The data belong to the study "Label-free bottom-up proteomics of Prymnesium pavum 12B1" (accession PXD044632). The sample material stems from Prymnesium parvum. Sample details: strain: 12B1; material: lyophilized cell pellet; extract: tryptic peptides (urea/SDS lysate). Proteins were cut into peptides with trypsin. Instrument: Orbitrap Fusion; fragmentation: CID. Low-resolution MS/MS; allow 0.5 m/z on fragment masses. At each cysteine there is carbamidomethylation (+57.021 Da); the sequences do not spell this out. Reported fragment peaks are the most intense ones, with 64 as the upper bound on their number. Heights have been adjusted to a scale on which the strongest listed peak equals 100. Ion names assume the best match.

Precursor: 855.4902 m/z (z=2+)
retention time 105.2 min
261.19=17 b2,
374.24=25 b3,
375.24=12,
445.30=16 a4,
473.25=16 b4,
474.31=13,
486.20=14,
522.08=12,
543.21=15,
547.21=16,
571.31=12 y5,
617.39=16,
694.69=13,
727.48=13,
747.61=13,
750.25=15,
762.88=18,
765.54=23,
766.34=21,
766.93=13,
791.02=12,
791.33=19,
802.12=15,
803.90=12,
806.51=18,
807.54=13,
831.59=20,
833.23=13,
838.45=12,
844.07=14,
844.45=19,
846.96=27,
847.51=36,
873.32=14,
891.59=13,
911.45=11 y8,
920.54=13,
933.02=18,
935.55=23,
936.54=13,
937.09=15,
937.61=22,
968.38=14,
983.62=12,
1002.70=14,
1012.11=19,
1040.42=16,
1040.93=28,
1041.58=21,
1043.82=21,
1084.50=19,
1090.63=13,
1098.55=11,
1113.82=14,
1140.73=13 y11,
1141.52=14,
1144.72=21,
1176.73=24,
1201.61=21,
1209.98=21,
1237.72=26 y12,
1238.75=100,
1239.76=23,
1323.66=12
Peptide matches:
1. LFLVPSAAVQLPETPK (confidence 0.90)
Monoisotopic mass: 1708.9764 Da
Precursor error: -6.1 ppm
Bonds covered: 6 of 15
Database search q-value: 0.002
From protein: Uncharacterized protein (AB1Y20_019832, A0AB34JW83)
Location: 273-288
Organism: Prymnesium parvum
Order taken from the database: L1-F2, S6-A8, V9-L11, P12-K16